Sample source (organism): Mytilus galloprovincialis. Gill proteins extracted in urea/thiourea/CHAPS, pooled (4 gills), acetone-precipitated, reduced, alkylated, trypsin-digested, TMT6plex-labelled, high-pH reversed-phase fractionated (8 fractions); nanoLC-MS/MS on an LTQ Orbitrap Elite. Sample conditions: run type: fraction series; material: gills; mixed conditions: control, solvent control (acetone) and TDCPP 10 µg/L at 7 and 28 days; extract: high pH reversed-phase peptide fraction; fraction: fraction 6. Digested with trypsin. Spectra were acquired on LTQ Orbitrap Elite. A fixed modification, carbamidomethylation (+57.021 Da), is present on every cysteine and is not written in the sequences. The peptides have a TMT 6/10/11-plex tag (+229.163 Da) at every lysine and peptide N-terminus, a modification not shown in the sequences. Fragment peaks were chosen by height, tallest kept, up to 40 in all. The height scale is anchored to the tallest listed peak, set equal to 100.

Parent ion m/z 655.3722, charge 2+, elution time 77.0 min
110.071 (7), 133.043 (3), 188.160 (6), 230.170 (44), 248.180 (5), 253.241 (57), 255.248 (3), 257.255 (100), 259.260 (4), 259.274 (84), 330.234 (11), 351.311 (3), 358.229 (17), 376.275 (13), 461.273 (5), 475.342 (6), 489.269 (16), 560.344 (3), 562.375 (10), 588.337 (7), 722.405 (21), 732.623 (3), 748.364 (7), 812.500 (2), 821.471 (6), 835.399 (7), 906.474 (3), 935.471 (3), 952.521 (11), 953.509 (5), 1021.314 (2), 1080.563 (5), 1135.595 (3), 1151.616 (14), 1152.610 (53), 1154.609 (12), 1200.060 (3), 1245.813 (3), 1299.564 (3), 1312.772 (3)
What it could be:
1. QMVCSVK, probability 99%
Chemical formula: C50[13C]8H102N12[15N]2O15S2
Monoisotopic mass: 1308.7300 Da
Precursor mass error: -0.1 ppm
Intensity explained: 33%
Backbone bonds with an ion: 6 of 6
Protein: Tripartite motif-containing protein 2/3 (MGAL_10B011758, A0A8B6E6E7)
Species: Mytilus galloprovincialis
Precursor neutral mass: 1308.730 Da
Fragment ions:
376.275	y1
475.342	y2
562.375	y3
722.405	y4
821.471	y5
952.521	y6
358.229	b1
489.269	b2
588.337	b3
748.364	b4
835.399	b5
330.234	a1
461.273	a2
560.344	a3
133.043	Imm-C(cam)
230.170	whole tag